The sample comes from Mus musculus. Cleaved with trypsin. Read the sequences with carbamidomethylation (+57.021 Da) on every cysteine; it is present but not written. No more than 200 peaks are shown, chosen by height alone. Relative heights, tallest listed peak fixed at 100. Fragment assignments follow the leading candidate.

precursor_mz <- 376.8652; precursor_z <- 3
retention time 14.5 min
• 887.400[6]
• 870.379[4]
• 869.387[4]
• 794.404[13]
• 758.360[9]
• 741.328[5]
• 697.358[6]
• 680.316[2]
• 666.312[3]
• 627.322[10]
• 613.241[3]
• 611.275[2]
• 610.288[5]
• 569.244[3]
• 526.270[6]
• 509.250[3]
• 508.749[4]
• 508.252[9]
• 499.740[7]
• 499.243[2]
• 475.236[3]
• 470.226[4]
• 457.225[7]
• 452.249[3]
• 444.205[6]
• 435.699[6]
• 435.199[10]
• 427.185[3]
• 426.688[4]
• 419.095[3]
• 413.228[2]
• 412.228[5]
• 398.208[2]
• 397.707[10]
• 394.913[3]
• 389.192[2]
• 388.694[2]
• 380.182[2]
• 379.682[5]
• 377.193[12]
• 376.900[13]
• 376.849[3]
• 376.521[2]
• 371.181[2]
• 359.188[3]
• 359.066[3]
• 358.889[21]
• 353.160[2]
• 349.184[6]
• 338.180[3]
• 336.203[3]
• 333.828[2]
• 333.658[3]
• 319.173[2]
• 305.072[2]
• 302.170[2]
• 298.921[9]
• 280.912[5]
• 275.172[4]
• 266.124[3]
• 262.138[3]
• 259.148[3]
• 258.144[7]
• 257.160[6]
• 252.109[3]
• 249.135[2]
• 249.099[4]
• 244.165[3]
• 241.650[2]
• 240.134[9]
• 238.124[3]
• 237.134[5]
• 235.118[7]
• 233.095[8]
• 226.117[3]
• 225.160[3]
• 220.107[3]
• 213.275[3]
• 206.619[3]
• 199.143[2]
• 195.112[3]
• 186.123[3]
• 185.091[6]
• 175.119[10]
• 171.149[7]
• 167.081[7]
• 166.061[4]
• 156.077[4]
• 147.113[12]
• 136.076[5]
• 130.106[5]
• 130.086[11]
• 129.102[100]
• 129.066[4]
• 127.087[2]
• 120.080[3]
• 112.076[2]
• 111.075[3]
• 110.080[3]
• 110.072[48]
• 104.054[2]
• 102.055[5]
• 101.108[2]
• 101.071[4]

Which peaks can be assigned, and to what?
101.071 imm. Q; 101.108 imm. K; 102.055 imm. E; 104.054 imm. M; 110.072 imm. H; 111.075 imm. H iso1; 129.102 y1-H2O; 130.086 y1-NH3; 130.106 y1-H2O iso1; 147.113 y1; 206.619 y3^2+; 225.160 b2-NH3; 257.160 y2-H2O; 258.144 y2-NH3; 259.148 y2-NH3 iso1; 275.172 y2; 359.188 b6^2+; 379.682 y6^2+; 380.182 y6^2+ iso1; 412.228 y3; 413.228 y3 iso1; 435.199 y7-H2O^2+; 435.699 y7-H2O^2+ iso1; 444.205 y7^2+; 499.243 y8-H2O^2+; 499.740 y8-NH3^2+; 508.252 y8^2+; 508.749 y8^2+ iso1; 509.250 y8^2+ iso2; 526.270 y4; 610.288 y5-NH3; 627.322 y5; 741.328 y6-NH3; 758.360 y6; 869.387 y7-H2O; 870.379 y7-NH3; 887.400 y7

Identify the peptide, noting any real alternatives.
LKEMTNHQK, confident, 99%

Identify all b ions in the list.
b6.

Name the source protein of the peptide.
Kinesin-1 heavy chain (Kif5b, Q61768), residues 540 to 548.

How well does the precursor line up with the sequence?
Expected m/z 376.8659; deviation -1.7 ppm.

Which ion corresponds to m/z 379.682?
m/z 379.682 is assigned as y6^2+, that is, the last 6 residues (MTNHQK), charge 2+.